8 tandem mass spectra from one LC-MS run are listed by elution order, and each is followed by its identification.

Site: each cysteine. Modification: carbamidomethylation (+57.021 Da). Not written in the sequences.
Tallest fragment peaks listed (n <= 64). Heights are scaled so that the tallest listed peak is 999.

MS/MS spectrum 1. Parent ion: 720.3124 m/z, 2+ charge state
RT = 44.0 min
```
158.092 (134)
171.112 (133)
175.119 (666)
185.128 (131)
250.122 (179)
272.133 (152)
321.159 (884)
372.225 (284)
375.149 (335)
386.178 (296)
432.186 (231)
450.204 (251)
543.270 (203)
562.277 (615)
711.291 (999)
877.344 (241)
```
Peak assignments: y1 +R 175.119; y4 +CLN 562.277; b3 +RND 386.178; b8 877.344; y1-NH3 158.092; y2-NH3 272.133; precursor-NH3++ 711.291
Assignment: RNDGTMSDCLNR with an M+1 precursor
Confidence in the match: 85%

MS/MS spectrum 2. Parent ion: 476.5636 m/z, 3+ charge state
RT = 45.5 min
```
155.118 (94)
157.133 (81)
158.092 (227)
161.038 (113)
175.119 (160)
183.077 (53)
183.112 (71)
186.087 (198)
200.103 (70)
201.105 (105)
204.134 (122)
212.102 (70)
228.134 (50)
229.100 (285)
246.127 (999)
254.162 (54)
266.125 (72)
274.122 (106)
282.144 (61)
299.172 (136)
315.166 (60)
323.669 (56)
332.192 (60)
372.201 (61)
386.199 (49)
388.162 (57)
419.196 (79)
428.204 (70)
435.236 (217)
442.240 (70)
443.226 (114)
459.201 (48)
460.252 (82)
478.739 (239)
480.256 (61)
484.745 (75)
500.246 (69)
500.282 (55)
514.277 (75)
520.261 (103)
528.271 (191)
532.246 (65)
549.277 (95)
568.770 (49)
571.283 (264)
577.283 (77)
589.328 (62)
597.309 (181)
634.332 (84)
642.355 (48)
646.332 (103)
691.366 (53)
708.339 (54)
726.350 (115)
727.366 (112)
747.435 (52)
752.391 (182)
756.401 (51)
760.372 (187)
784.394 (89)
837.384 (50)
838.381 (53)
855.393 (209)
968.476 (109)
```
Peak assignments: y2 +GK 204.134; y3 +Q 332.192; y4 +Q 460.252; y5 +H 597.309; y6 +E 726.350; y7 +E 855.393; y7++ 428.204; y8 +L 968.476; y8++ 484.745; y9++ +A 520.261; y10++ +N 577.283; b2 +CL 274.122; b3 +N 388.162; b4 +A 459.201; y3-NH3 315.166; y4-H2O 442.240; y4-NH3 443.226; y6-H2O 708.339; y7-H2O 837.384; y7-H2O++ 419.196; y10-NH3++ 568.770; a2 246.127; int(LNA) 299.172; y7-H2O 13C 838.381
Assignment: CLNALEEHQQGK with an M+1 precursor
Confidence in the match: 99%

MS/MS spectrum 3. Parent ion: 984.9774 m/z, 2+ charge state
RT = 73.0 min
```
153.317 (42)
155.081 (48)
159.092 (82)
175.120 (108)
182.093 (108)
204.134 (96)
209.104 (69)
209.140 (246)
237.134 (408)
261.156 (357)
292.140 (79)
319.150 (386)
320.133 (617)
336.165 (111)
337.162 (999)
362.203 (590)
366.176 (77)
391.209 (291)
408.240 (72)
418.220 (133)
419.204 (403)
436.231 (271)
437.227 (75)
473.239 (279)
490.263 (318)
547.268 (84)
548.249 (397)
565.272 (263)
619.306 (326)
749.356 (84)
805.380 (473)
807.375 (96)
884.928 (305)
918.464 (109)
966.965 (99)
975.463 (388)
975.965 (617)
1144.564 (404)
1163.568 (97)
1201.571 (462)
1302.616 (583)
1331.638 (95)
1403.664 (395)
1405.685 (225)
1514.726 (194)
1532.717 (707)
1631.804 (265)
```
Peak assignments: y2 +GK 204.134; y3 +G 261.156; y4 +T 362.203; y5 +Q 490.263; y6 +E 619.306; y7 +W 805.380; y8 +I 918.464; y10 +PE 1144.564; y11 +G 1201.571; y12 +T 1302.616; y13 +T 1403.664; y14 +E 1532.717; y15 +V 1631.804; y16++ +H 884.928; b3 +QAH 337.162; b4 +V 436.231; b5 +E 565.272; b11 1163.568; y5-NH3 473.239; y14-H2O 1514.726; b2-H2O 182.093; b3-H2O 319.150; b3-NH3 320.133; b4-H2O 418.220; b4-NH3 419.204; b5-H2O 547.268; b5-NH3 548.249; b7-H2O 749.356; b12-H2O 1331.638; precursor-H2O++ 975.463; precursor-NH3++ 975.965; int(GP) 155.081; int(AH) 209.104; int(HV-CO) 209.140; int(HV) 237.134; int(HVE) 366.176; W immonium 159.092
Assignment: QAHVETTGPEIWEQTGGK with an M+1 precursor
Confidence in the match: 99%

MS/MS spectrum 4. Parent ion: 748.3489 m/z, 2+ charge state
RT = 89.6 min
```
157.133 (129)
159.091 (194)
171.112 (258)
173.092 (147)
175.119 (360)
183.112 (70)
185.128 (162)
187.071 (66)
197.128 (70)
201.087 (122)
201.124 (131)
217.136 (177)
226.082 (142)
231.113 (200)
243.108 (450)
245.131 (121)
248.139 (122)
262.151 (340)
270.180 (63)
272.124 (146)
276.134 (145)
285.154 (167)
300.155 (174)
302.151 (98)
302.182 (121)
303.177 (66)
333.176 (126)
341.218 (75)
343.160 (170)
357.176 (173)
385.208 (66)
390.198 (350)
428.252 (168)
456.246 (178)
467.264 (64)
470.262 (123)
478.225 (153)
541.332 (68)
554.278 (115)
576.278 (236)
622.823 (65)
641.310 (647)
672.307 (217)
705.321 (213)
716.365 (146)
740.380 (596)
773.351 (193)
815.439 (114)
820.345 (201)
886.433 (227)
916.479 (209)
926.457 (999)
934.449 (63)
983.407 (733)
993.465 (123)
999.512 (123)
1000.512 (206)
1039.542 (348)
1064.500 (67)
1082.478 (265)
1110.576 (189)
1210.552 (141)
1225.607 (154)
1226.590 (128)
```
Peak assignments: y3 +GEK 333.176; y4 +G 390.198; y5 +W 576.278; y6 +E 705.321; y7 +D 820.345; y8 +Y 983.407; y9 +V 1082.478; b2 +GL 171.112; b3 +N 285.154; b7-NH3 773.351; W immonium 159.091
Assignment: GLNQVYDEWGGEK with an M+1 precursor
Confidence in the match: 99%

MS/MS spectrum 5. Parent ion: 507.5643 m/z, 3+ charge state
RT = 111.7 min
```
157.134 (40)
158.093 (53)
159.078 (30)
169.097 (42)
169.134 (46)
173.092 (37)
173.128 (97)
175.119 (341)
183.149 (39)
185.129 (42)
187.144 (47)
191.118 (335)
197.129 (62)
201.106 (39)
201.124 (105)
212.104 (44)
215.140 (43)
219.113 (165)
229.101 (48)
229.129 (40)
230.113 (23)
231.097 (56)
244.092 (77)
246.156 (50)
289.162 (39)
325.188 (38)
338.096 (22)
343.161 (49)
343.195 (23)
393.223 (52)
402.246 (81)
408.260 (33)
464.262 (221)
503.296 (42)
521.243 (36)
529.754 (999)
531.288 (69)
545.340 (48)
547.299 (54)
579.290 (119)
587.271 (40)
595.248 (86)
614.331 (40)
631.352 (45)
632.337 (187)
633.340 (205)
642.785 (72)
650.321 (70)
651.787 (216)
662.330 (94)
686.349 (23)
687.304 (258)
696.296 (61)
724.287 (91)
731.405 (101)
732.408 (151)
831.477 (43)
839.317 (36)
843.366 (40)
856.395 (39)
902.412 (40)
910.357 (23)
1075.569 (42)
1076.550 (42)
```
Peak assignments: y1 +R 175.119; y2 +A 246.156; y3 +F 393.223; y4 +A 464.262; y5 +D 579.290; y6 +A 650.321; y11++ 587.271; y12++ +E 651.787; y13++ +A 687.304; b2 +FA 219.113; b7 724.287; y1-NH3 158.093; y2-NH3 229.129; y12-H2O++ 642.785; b2-H2O 201.106; a2 191.118; a7 696.296; int(AED(+21.98)) 338.096
Assignment: FAEDPAAFADAFAR, carrying a sodium ion in place of a proton (+21.982 Da) at an undetermined site
Confidence in the match: 90%

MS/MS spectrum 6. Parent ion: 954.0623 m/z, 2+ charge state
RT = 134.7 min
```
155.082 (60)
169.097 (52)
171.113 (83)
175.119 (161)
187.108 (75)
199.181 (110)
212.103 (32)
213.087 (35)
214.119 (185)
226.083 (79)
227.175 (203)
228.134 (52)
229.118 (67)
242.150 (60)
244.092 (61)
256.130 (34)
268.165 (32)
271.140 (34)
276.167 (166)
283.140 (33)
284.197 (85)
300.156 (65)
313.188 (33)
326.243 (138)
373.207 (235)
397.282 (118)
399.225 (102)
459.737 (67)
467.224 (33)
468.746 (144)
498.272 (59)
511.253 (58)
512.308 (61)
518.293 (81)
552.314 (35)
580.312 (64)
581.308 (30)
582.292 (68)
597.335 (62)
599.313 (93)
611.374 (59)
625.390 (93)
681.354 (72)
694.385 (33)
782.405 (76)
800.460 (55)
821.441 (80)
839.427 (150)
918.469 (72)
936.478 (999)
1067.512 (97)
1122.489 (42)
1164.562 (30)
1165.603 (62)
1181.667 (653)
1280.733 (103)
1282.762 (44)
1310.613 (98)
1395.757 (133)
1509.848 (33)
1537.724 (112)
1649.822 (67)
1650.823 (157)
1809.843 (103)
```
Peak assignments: y1 +R 175.119; y8 800.460; y12 1181.667; y13 +V 1280.733; y14 +D 1395.757; b2 +LI 227.175; b3 +V 326.243; b4 +A 397.282; b6 +LD 625.390; a2 199.181; int(VAG) 228.134; int(AVA) 242.150; int(PNA) 283.140; int(IVA) 284.197; int(ALD) 300.156; int(AGLA) 313.188; int(VALD) 399.225
Assignment: LIVALDVPNAVAGLALAER with an M+2 precursor
Confidence in the match: 90%

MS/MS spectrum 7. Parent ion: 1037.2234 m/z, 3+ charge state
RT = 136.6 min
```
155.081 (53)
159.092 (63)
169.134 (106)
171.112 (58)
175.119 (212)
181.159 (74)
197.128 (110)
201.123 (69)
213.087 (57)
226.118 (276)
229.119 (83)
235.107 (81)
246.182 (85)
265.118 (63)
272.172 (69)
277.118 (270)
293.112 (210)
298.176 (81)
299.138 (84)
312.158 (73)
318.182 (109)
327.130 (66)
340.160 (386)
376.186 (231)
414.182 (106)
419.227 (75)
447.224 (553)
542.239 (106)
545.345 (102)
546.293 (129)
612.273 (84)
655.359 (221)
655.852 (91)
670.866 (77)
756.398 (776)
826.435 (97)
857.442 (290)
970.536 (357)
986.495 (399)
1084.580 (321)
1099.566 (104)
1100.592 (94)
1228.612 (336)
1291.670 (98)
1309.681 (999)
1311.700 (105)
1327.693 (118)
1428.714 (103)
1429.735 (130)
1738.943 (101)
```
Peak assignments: y1 +R 175.119; y7 756.398; y8 +T 857.442; y9 +E 986.495; y10 +L 1099.566; y11 +E 1228.612; y12 +V 1327.693; y13 +T 1428.714; b2 +AV 171.112; b3 +F 318.182; b4 +E 447.224; b5 +V 546.293; y12-H2O 1309.681; a4 419.227; int(PG) 155.081; int(VP-CO) 169.134; int(VP) 197.128; int(VT) 201.123; int(DP) 213.087; int(EV) 229.119; int(FE) 277.118; int(PVT) 298.176; int(PGGQ) 340.160; int(VFE) 376.186
Assignment: AVFEVPVTATALGDPVLTVELETPGGQELR with an M+1 precursor
Confidence in the match: 90%

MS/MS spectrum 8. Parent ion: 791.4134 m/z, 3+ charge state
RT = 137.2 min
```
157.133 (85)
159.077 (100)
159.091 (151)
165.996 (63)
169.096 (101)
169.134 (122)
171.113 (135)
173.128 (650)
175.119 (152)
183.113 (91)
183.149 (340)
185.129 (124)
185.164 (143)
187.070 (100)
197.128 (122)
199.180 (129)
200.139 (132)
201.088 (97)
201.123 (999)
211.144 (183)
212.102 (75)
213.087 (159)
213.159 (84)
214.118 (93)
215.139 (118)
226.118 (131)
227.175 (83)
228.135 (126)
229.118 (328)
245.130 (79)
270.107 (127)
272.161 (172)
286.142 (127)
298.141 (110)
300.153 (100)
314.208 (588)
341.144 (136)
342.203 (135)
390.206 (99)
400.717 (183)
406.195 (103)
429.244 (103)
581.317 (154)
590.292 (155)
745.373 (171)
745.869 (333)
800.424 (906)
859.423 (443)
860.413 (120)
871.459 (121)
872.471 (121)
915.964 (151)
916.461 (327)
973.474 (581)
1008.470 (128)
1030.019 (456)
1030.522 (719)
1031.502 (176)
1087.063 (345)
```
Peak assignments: y1 +R 175.119; y4 +SAG 390.206; y6 +AE 590.292; y8 +PL 800.424; y8++ 400.717; y9 +A 871.459; y15++ 745.373; y17++ +VE 859.423; y18++ +L 915.964; y19++ +D 973.474; y20++ +L 1030.019; b2 +SL 201.123; b3 +L 314.208; b2-H2O 183.113; a2 173.128; int(LA-CO) 157.133; int(SA) 159.077; int(AP) 169.096; int(LG) 171.113; int(PL-CO) 183.149; int(LA) 185.129; int(LV-CO) 185.164; int(LL-CO) 199.180; int(EA) 201.088; int(PL) 211.144; int(LV) 213.159; int(LL) 227.175; int(LD) 229.118; int(EAP) 298.141; int(LLD) 342.203; y18++ 13C 916.461; y20++ 13C 1030.522
Assignment: SLLLDLVEPLGAEEAPLAESAGR plus a sodium ion in place of a proton (+21.982 Da), site not determined
Confidence in the match: 90%

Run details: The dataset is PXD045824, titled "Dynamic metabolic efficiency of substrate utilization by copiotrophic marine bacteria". Species listed for the study: Alteromonas macleodii and Ruegeria pomeroyi DSS-3. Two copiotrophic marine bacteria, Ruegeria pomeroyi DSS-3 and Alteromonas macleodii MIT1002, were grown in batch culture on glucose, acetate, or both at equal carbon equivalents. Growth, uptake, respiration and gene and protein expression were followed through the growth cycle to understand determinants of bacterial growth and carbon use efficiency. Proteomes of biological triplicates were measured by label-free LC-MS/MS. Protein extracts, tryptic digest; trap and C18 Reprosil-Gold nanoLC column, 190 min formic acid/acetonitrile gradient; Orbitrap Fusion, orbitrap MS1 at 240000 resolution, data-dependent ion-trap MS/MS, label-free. Conditions of this sample: strain: DSS-3; material: cells; medium: acetate. The proteins underwent trypsin digestion. The peptides were measured on Orbitrap Fusion.